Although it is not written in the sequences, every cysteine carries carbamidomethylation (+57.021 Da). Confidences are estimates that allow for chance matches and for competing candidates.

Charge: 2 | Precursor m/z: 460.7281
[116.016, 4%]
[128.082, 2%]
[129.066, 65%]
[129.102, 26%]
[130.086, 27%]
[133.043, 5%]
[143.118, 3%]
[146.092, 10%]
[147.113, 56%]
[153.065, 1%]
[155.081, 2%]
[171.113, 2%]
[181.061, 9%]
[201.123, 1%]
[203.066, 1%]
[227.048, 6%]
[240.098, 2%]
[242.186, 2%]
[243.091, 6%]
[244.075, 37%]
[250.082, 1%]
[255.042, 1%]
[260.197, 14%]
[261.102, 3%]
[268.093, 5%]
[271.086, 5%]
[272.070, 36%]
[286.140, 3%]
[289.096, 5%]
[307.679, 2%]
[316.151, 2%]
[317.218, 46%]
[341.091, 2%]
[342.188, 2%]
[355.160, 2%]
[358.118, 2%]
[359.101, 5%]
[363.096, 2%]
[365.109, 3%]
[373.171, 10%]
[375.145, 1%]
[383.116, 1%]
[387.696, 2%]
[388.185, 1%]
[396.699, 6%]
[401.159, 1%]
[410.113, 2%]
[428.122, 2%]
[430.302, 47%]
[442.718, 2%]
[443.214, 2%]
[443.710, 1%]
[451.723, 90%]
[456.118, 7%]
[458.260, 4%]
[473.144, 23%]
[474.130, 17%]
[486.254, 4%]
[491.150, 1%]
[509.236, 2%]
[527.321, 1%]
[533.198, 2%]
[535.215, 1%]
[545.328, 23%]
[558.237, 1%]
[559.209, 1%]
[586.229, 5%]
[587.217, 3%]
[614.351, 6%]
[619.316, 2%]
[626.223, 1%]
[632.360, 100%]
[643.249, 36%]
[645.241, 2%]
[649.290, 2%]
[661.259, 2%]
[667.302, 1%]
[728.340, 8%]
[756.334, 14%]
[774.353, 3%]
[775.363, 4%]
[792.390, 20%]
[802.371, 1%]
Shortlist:
1) QCSDLGLK	99%
Calculated mass: 919.4433 Da; Precursor error: -1.8 ppm; Bond coverage: 7 of 7; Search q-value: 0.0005; Neutral mass: 919.442 Da; Order taken from the database: none
Ions assigned: 129.102: y1-H2O, 130.086: y1-NH3, 133.043: Imm-C(cam), 143.118: int(LG-CO), 147.113: y1, 171.113: int(LG), 203.066: int(SD), 242.186: y2-H2O, 260.197: y2, 261.102: a2, 271.086: b2-H2O, 272.070: b2-NH3, 286.140: int(DLG), 289.096: b2, 307.679: y6-H2O^2, 316.151: int(SDL), 317.218: y3, 358.118: b3-H2O, 359.101: b3-NH3, 363.096: int(CSD), 373.171: int(SDLG), 387.696: y7-H2O^2, 388.185: y7-NH3^2, 396.699: y7^2, 430.302: y4, 451.723: prec-H2O^2, 473.144: b4-H2O, 474.130: b4-NH3, 491.150: b4, 527.321: y5-H2O, 545.328: y5, 586.229: b5-H2O, 587.217: b5-NH3, 614.351: y6-H2O, 632.360: y6, 643.249: b6-H2O, 661.259: b6, 756.334: b7-H2O, 775.363: y7-NH3, 792.390: y7

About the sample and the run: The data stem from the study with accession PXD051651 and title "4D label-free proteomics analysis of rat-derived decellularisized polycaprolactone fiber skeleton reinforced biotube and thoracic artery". The sample is from Rattus norvegicus. Decellularized scaffolds trypsin-digested; peptides separated on EASY-nLC 1000 nano-UHPLC, NSI ionization, analysed label-free (4D) on Orbitrap Exploris 480. Recorded for this sample: material: decellularized polycaprolactone fiber reinforced biotube. The proteins were cleaved with trypsin. Fragmentation used: HCD.